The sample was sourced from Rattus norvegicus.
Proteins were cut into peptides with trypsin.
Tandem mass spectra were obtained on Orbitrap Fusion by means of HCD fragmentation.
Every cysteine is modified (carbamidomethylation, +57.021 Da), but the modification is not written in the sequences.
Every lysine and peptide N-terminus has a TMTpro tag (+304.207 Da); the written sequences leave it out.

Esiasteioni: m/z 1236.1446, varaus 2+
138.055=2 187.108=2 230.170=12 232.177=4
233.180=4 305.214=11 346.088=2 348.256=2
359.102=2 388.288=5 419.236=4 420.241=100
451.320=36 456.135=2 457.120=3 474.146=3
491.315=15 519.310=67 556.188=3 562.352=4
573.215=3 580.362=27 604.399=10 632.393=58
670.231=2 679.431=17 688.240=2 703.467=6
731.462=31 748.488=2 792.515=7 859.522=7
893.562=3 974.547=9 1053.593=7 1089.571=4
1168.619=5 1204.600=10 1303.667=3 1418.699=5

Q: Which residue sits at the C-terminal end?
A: K = lysine.

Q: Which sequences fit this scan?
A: DVIVQDDDVDCTLVEK (99%)

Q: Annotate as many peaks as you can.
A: 305.214 intact tag | 346.088 internal DDD | 420.241 b1 | 451.320 y1 | 474.146 internal QDDD | 491.315 a2 | 519.310 b2 | 562.352 y2-H2O | 580.362 y2 | 604.399 a3 | 632.393 b3 | 679.431 y3 | 703.467 a4 | 731.462 b4 | 792.515 y4 | 859.522 b5 | 893.562 y5 | 974.547 b6 | 1053.593 y6 | 1089.571 b7 | 1168.619 y7 | 1204.600 b8 | 1303.667 b9 | 1418.699 b10

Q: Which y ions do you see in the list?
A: y1, y2, y3, y4, y5, y6 and y7.

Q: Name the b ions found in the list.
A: b1, b2, b3, b4, b5, b6, b7, b8, b9 and b10.